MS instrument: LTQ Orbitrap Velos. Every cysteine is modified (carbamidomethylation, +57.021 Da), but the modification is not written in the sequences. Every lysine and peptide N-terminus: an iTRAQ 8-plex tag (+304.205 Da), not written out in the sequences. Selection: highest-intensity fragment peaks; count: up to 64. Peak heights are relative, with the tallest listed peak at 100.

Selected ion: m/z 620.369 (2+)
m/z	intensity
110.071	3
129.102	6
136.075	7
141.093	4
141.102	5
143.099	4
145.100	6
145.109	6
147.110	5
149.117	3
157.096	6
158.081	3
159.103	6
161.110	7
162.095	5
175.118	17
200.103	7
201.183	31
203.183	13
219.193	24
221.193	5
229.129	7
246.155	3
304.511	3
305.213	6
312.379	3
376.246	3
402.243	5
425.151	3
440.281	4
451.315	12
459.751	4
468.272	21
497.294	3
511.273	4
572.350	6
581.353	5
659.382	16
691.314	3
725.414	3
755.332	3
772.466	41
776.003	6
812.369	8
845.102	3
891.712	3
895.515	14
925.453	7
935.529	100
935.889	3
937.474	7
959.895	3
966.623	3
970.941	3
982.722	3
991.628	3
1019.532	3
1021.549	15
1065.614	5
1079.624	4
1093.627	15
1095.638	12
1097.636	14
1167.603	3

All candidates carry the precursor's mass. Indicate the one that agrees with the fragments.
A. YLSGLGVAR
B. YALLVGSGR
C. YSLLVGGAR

Selected: A, YLSGLGVAR.

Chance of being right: 99%
Annotation: y8 = 772.466, b1 = 468.272, y1 = 175.118, y7 = 659.382, b6 = 895.515, Y immonium = 136.075, y2-NH3 = 229.129, y6 = 572.350, whole tag = 305.213, y4 = 402.243, b2 = 581.353, b8 = 1065.614, a1 = 440.281, y2 = 246.155, b4 = 725.414